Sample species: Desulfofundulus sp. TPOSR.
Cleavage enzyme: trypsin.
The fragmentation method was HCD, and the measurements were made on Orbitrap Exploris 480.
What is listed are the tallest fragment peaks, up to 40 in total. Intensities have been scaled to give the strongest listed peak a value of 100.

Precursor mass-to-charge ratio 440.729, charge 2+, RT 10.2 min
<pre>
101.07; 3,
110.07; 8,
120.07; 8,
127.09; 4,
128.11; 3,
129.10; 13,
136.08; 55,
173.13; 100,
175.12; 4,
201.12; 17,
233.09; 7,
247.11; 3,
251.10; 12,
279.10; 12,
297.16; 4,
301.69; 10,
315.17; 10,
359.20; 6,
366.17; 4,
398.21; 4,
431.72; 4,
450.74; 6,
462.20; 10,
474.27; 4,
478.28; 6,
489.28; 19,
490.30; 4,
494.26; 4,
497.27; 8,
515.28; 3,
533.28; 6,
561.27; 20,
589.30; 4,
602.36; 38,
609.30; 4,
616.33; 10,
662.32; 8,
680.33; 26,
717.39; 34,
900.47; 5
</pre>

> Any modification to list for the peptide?
Yes, it carries oxidation on M6.

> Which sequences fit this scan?
SIADKM[Oxidation]VT - 0.99

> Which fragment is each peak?
120.07 -> y1; 173.13 -> a2; 201.12 -> b2; 315.17 -> int ADK; 366.17 -> y3; 431.72 -> precursor-H2O++; 462.20 -> int ADKM[Oxidation]; 494.26 -> y4; 497.27 -> b5-H2O; 515.28 -> b5; 609.30 -> y5; 616.33 -> y6-CH4SO; 662.32 -> b6; 680.33 -> y6

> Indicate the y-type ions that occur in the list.
y1, y3, y4, y5 and y6.

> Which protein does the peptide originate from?
Large ribosomal subunit protein bL17 (rplQ, A0A6N7ILU0, Desulfofundulus thermobenzoicus), residues 42 to 49; it is shared, with other genes numbering 1.